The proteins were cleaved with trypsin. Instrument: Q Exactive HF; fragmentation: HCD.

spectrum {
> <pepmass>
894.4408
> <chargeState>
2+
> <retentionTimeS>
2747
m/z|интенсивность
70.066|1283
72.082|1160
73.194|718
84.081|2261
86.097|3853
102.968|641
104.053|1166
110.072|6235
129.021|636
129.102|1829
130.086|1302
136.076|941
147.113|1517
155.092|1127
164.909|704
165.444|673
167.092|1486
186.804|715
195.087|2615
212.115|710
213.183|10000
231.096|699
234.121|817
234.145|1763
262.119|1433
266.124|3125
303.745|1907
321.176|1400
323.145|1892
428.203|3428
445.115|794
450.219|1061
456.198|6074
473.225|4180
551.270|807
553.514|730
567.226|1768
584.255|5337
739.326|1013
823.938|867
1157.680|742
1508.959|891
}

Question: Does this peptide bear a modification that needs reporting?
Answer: No, nothing to report.

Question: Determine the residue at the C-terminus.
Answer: K (lysine).

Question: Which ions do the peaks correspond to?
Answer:
imm. H	110.072
b4	456.198
b5	584.255
imm. L/I	86.097
a4	428.203
int. HQ	266.124
int. GH	195.087
imm. K-NH3	84.081
int. GHQ	323.145
y1-H2O	129.102
b5-NH3	567.226
y2	234.145
y1	147.113
int. GH-CO	167.092
b2	262.119
y3	321.176
y1-NH3	130.086
imm. P	70.066
imm. M	104.053
y4	450.219
y7	739.326
a2	234.121
y5	551.270
int. TE	231.096

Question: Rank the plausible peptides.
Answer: NFGHQPALLAGMTESSK
Confidence in the match: almost certain
Other contenders: -

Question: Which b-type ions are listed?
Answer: b2, b4 and b5.

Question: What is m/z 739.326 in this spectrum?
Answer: Assignment for m/z 739.326: y7, i.e. the last 7 residues (GMTESSK), charge 1+.

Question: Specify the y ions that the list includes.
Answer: y1, y2, y3, y4, y5 and y7.

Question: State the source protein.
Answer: Glycosyltransferase involved in cell wall bisynthesis (WcaA) (R53137_KAKDMLNK_00795, A0ABM9MUD7), residues 82 to 98; the same sequence is also encoded elsewhere (other genes: 1).